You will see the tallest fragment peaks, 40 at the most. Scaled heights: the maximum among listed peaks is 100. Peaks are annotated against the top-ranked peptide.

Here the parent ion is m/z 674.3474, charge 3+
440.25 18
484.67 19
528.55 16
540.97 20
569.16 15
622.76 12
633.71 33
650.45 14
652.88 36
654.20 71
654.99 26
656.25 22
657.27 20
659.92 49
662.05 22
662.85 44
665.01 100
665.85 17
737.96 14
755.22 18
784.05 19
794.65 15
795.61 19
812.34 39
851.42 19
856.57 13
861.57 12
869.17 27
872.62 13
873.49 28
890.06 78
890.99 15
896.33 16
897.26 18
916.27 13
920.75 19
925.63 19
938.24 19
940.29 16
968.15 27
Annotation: 484.67 b11++ | 540.97 b6 | 569.16 y4 | 633.71 b14++ | 662.85 b15++ | 755.22 y6 | 812.34 y7 | 869.17 b10 | 890.06 y17++ | 920.75 b19++ | 925.63 y18++ | 940.29 y8 | 968.15 b11
Matches: {"NGAVQAASAVVLQGGEEMQR(+6.02)": "99%"}
Theoretical neutral mass: 2020.0103 Da | Bond coverage: 11 of 19 | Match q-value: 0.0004 | Protein: Xaa-Pro dipeptidase (Pepd, Q11136) | Neutral mass: 2020.020 Da | Residues whose order the peaks leave open: N1-G2, V4-A6, A7-V10, E17-Q19

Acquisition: The material is from Mus musculus. Sample conditions: strain: TtT/GF; material: cultured cells; silac mix: vehicle (light) and SB431542 TGFβ receptor I inhibitor (heavy); fraction: fraction 4. Protein cleavage by trypsin. The measurements were made on LTQ Orbitrap. Expect fragment mass errors of up to 0.5 m/z.